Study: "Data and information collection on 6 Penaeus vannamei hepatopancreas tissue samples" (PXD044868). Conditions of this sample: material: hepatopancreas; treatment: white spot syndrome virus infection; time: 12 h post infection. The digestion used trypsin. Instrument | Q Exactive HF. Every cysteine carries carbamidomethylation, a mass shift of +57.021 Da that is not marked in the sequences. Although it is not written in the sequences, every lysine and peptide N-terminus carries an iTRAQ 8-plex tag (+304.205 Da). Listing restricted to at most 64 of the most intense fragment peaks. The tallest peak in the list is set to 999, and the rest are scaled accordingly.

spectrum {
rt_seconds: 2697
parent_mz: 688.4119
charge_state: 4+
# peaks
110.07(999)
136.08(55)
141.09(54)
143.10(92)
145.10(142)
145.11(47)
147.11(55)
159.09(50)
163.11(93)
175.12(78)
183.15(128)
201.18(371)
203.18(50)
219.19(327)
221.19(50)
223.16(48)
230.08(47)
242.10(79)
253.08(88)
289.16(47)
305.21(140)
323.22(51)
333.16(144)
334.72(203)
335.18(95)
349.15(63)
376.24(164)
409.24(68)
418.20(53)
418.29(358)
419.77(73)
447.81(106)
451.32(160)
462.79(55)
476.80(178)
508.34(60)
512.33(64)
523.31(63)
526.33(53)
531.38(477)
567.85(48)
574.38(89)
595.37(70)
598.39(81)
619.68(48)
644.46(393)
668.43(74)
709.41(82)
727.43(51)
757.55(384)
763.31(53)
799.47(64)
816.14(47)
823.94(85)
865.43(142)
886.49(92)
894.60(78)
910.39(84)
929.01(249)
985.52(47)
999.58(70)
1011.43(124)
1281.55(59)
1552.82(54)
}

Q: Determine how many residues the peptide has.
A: 15 amino acid residues.

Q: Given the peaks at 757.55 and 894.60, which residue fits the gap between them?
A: They sit 137.05 apart, and that matches histidine (H) (residue mass 137.06).

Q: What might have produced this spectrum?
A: LILLHPINDKEEEFK
Confidence: 0.99

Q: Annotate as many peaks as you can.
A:
| m/z | ion |
|---|---|
| 451.32 | y1 |
| 598.39 | y2 |
| 727.43 | y3 |
| 985.52 | y5 |
| 709.41 | y6++ |
| 823.94 | y8++ |
| 929.01 | y10++ |
| 619.68 | y10+++ |
| 418.29 | b1 |
| 531.38 | b2 |
| 644.46 | b3 |
| 757.55 | b4 |
| 894.60 | b5 |
| 447.81 | b5++ |
| 230.08 | int(ND) |
| 110.07 | immonium H |
| 305.21 | tag ion |

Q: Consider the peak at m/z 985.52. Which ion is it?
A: m/z 985.52 is assigned as y5, that is, the last 5 residues (EEEFK), charge 1+.

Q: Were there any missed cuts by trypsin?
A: Yes: after K10 (1 in all).

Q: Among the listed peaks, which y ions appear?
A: y1, y2, y3, y5, y6, y8 and y10.

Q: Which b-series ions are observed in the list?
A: b1, b2, b3, b4 and b5.